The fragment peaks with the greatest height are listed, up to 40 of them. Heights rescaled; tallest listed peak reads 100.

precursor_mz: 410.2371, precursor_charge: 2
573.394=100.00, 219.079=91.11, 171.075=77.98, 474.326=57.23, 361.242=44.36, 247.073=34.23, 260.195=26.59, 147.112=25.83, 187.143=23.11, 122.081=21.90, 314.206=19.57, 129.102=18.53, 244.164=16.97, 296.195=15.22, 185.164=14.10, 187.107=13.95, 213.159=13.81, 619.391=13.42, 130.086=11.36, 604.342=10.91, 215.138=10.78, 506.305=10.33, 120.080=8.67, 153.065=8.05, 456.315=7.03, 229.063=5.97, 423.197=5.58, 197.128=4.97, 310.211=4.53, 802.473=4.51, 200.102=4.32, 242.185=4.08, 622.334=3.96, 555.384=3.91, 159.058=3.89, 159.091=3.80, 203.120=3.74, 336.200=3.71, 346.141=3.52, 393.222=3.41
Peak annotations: 147.112 (y1) | 260.195 (y2) | 361.242 (y3) | 474.326 (y4) | 573.394 (y5) | 247.073 (b2) | 346.141 (b3) | 129.102 (y1-H2O) | 130.086 (y1-NH3) | 242.185 (y2-H2O) | 456.315 (y4-H2O) | 555.384 (y5-H2O) | 229.063 (b2-H2O) | 219.079 (a2) | 185.164 (int VI-CO) | 187.143 (int IT-CO) | 197.128 (int IT-H2O) | 213.159 (int VI) | 215.138 (int IT) | 296.195 (int VIT-H2O) | 314.206 (int VIT)
Proposed peptide: DMVITLK
Confidence: confident, 99%
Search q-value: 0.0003 | Observed mass: 818.460 Da | Order not fixed by the main ion series: D1-M2

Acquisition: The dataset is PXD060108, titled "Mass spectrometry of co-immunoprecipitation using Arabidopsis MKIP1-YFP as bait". The analysed material came from Arabidopsis thaliana. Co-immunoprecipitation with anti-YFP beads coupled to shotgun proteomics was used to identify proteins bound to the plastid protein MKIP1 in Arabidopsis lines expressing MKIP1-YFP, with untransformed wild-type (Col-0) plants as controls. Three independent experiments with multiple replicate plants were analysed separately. Recorded for this sample: strain: Col-0; extract: anti-YFP co-immunoprecipitate. Proteolytic enzyme: trypsin. Instrument = Q Exactive. Charge deconvolution was applied to those fragments whose charge was readable.